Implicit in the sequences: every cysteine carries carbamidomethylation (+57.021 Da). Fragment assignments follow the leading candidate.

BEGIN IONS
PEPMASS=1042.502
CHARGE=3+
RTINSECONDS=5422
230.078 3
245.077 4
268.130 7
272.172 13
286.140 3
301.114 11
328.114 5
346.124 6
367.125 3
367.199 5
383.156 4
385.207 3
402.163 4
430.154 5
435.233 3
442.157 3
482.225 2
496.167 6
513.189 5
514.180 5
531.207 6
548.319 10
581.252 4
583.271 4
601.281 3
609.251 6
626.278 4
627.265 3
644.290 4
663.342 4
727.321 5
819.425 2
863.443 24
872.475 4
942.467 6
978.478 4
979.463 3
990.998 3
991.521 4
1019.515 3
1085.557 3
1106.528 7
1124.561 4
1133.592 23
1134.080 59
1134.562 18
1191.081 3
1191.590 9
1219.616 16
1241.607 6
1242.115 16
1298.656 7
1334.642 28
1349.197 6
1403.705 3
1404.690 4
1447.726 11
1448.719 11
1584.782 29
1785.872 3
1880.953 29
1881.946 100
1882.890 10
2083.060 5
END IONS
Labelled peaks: int ND at 230.078, int DE at 245.077, int PST-H2O at 268.130, y2 at 272.172, int PST at 286.140, b3 at 301.114, int DET-H2O at 328.114, int DET at 346.124, int PSTV at 385.207, a4 at 402.163, b4 at 430.154, int PSLH at 435.233, b5-H2O at 513.189, b5-NH3 at 514.180, b5 at 531.207, y4 at 548.319, b6-H2O at 626.278, b6-NH3 at 627.265, b6 at 644.290, int PSLHLD at 663.342, b7-H2O at 727.321, y6 at 863.443, y24³⁺ at 942.467, y7 at 978.478, y16²⁺ at 990.998, y8 at 1106.528, y19-H2O²⁺ at 1124.561, y19²⁺ at 1133.592, y20²⁺ at 1191.081, y9 at 1219.616, y21²⁺ at 1241.607, y21²⁺+i at 1242.115, y10 at 1334.642, y24-NH3²⁺ at 1404.690, y11 at 1447.726, y11+i at 1448.719, y12 at 1584.782, y15 at 1881.946
Peptide: ANDETLTDPSTVPSLHLDIQDWEYIPR
Confidence in the match: 90%
Lower-ranked matches: none close
Theoretical neutral mass: 3124.4989 Da; Protein: Tyrosinase copper-binding domain-containing protein (SMACR_07902, A0A8S8ZUY8)

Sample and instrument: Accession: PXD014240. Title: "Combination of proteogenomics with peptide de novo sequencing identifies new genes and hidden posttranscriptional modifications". Biological source: Sordaria macrospora. Conditions of this sample: strain: R19027 (wild type); genotype: wild type; genome: PRJNA391581; material: mycelium; time: 7 days; medium: BMM liquid medium; method: trypsin digestion, pH 8. Digestion was done with trypsin.